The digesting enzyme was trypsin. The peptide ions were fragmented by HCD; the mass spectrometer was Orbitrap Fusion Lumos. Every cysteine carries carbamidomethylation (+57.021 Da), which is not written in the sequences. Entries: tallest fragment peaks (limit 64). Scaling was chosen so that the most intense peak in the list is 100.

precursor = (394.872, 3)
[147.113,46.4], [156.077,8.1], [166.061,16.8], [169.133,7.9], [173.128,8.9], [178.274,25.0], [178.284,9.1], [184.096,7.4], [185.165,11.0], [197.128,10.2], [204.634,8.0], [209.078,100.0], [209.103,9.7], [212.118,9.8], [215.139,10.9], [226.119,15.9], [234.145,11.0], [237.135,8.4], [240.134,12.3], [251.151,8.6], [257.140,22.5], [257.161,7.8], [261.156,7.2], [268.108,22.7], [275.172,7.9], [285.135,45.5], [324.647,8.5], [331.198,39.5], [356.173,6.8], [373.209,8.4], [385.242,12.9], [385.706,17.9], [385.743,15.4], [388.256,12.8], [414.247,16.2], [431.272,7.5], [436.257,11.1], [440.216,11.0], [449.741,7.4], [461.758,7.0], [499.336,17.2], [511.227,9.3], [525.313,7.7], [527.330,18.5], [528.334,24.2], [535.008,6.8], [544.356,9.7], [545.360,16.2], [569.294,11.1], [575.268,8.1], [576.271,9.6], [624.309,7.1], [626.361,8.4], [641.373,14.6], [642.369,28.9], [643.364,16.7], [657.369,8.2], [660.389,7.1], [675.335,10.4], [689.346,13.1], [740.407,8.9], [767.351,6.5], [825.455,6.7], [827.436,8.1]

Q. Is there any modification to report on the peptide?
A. Modifications to report: none.

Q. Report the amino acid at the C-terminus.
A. K = lysine.

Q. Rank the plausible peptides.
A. FHASNTHLQK - high

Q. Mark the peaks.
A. 147.113 y1, 275.172 y2, 388.256 y3, 525.313 y4, 626.361 y5, 740.407 y6, 827.436 y7, 449.741 y8^2+, 285.135 b2, 356.173 b3, 257.161 y2-H2O, 257.140 a2